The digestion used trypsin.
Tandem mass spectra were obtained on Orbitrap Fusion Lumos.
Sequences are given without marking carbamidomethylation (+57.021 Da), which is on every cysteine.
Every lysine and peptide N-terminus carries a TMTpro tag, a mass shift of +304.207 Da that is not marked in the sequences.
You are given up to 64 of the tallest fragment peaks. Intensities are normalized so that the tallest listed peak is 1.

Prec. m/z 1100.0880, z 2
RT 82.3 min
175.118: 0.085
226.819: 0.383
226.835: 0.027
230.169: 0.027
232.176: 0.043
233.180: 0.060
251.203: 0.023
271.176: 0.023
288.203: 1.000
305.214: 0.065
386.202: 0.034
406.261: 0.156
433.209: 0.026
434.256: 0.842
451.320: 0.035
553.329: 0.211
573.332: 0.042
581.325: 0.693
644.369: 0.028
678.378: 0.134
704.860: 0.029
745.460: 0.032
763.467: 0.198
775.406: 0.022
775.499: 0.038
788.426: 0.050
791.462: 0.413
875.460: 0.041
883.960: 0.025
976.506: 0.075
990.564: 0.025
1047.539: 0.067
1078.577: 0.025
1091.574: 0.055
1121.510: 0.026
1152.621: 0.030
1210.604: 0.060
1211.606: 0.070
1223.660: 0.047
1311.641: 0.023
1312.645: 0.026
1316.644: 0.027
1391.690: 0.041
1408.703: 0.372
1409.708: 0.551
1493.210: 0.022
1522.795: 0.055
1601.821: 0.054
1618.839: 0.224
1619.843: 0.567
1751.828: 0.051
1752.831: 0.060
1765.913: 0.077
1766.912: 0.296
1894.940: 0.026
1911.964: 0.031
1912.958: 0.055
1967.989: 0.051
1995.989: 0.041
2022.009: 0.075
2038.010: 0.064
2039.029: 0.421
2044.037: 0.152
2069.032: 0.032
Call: EFPLPTYATSGSAGLDLR
Probability correct: 99%
Other contenders: none close
PTMs: only the fixed ones
Formula: C93[13C]7H156N22[15N]2O31
Calculated monoisotopic mass: 2198.1544 Da
Mass error: +3.2 ppm
Explained intensity: 68%
Cleavages seen: 14 of 17
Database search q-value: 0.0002
Assigned peaks: 175.12 = y1 | 288.20 = y2 | 573.33 = y5 | 644.37 = y6 | 788.43 = y8 | 875.46 = y9 | 976.51 = y10 | 1047.54 = y11 | 1210.60 = y12 | 1311.64 = y13 | 1408.70 = y14 | 704.86 = y14^2+ | 1618.84 = y16 | 1765.91 = y17 | 434.26 = b1 | 581.33 = b2 | 678.38 = b3 | 791.46 = b4 | 1152.62 = b7 | 1223.66 = b8 | 1911.96 = b16 | 271.18 = y2-NH3 | 386.20 = y3-NH3 | 1391.69 = y14-NH3 | 1601.82 = y16-NH3 | 406.26 = a1 | 553.33 = a2 | 763.47 = a4 | 1091.57 = prec-NH3^2+ | 433.21 = internal PTYA | 305.21 = intact tag | 1211.61 = y12 M+1 | 1312.65 = y13 M+1 | 1409.71 = y14 M+1 | 1912.96 = b16 M+1